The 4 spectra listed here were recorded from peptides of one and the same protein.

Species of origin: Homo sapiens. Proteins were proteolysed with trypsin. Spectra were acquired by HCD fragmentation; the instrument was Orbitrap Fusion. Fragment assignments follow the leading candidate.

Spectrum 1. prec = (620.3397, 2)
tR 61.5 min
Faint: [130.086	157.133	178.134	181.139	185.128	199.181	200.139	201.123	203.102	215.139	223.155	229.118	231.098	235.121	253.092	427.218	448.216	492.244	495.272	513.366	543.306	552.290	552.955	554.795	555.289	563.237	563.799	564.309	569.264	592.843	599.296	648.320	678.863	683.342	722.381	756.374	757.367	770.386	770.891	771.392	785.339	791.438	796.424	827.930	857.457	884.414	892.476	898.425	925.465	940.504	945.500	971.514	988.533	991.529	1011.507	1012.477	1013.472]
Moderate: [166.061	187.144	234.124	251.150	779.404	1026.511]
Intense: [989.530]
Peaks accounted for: 185.128 is y1 +R(+10) | 492.244 is y4 +SGY | 791.438 is y7 +SVI | 989.530 is y9 +PT | 495.272 is y9 2+ | 563.799 is y10 2+ +H | 251.150 is b2 +IH | 971.514 is y9-H2O | 554.795 is y10-H2O 2+ | 555.289 is y10-NH3 2+ | 223.155 is a2 | 201.123 is internal-IS | 235.121 is internal-HP
Possible peptides:
1. IHPTSVISGYR(+10): near certain, 99%

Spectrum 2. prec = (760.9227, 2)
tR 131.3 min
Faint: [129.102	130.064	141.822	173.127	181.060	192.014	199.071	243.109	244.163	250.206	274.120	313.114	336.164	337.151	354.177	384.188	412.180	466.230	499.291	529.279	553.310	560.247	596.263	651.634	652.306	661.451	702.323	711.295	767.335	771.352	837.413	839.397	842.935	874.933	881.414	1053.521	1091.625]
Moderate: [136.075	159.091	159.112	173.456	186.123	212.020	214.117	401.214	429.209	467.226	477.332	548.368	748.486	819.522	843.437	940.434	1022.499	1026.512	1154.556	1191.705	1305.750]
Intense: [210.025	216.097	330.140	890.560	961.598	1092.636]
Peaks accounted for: 250.206 is y2 +VK(+4) | 477.332 is y4 +NI | 548.368 is y5 +A | 661.451 is y6 +I | 748.486 is y7 +S | 819.522 is y8 +A | 890.560 is y9 +A | 961.598 is y10 +A | 1092.636 is y11 +M | 1191.705 is y12 +V | 1305.750 is y13 +N | 216.097 is b2 +SQ | 330.140 is b3 +N | 429.209 is b4 +V | 560.247 is b5 +M | 702.323 is b7 +AA | 199.071 is b2-NH3 | 313.114 is b3-NH3 | 412.180 is b4-NH3 | 401.214 is a4 | 186.123 is internal-NV-CO | 214.117 is internal-NV | 243.109 is internal-QN | 274.120 is internal-MAA
Possible peptides:
1. SQNVMAAASIANIVK(+4): near certain, 99%

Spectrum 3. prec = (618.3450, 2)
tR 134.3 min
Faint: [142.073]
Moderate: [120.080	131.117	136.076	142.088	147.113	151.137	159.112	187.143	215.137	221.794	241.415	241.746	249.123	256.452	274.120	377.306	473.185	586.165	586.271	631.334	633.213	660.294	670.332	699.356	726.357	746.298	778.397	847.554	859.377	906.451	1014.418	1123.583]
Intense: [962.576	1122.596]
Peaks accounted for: 151.137 is y1 +K(+4) | 377.306 is y3 +LI | 847.554 is y7 | 962.576 is y8 +D | 1122.596 is y9 +C(cam) | 274.120 is b2 +IC(cam) | 633.213 is b5 +DDE | 746.298 is b6 +L | 859.377 is b7 +I | 473.185 is internal-DDEL
Possible peptides:
1. IC(cam)DDELILIK(+4): near certain, 99%

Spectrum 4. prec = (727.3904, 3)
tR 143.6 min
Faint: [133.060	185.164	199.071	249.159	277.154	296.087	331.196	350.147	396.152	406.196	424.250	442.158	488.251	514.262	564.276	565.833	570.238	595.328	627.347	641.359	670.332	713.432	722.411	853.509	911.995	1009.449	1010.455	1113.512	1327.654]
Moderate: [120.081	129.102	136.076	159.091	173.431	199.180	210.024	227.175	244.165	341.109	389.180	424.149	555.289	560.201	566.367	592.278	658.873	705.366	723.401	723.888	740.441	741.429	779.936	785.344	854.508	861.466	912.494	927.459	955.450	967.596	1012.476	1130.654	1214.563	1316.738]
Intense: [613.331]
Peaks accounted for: 424.250 is y3 +C(cam)LK(+4) | 555.289 is y4 +M | 785.344 is y6 +DD | 955.450 is y8 +GI | 1012.476 is y9 +G | 1113.512 is y10 +T | 1214.563 is y11 +T | 1327.654 is y12 +L | 227.175 is b2 +IL | 641.359 is b7 | 740.441 is b8 +V | 853.509 is b9 +I | 722.411 is b8-H2O | 723.401 is b8-NH3 | 199.180 is a2
Possible peptides:
1. ILATGANVILTTGGIDDMC(cam)LK(+4): near certain, 99%

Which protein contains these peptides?
T-complex protein 1 subunit alpha (TCP1, P17987).

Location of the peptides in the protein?
SQNVMAAASIANIVK (19-33), IHPTSVISGYR (112-122), ILATGANVILTTGGIDDMCLK (278-298), ICDDELILIK (356-365).

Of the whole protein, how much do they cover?
Coverage by residue: 57 of 556 (10%).